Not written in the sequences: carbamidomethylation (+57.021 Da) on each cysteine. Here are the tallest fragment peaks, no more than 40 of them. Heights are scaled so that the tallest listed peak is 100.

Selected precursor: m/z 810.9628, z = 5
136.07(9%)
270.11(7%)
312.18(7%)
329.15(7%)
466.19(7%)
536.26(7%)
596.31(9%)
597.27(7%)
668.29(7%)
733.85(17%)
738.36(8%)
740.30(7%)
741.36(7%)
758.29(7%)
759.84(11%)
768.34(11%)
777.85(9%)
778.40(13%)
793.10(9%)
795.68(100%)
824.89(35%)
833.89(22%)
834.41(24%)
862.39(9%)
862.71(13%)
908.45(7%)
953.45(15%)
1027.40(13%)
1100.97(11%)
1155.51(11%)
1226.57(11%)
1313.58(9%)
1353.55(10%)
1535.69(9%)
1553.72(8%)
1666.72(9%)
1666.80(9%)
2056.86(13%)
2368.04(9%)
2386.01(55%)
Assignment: KPTPGDPVDDDTDLSIPSSGPSGSYDHSASDTNTTSHHR (90%)
Modifications: none | Chemical formula: C166H252N50O69 | Monoisotopic mass: 4049.7747 Da | Mass error: +0.7 ppm | Share of listed intensity explained: 62% | Cleavages seen: 13 of 38 | Order not shown by the fragments: K1-D6, P7-L14, P17-S18, S19-G20, P21-H27, S30-D31, T32-N33, S36-H37, H38-R39
Peak assignments:
312.18  y2
536.26  y4
738.36  y6
953.45  y8
1155.51  y10
1226.57  y11
1313.58  y12
2056.86  y19
1100.97  y21(2+)
795.68  y23(3+)
862.39  y25(3+)
596.31  b6
1553.72  b15
1666.80  b16
833.89  b16(2+)
834.41  y7-H2O
668.29  b13-H2O(2+)
1535.69  b15-H2O
768.34  b15-H2O(2+)
824.89  b16-H2O(2+)
270.11  internal PGD
136.07  immonium Y

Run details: The analysed material came from Arabidopsis thaliana. Proteins were subjected to digestion with trypsin. Acquisition was done on TripleTOF 5600.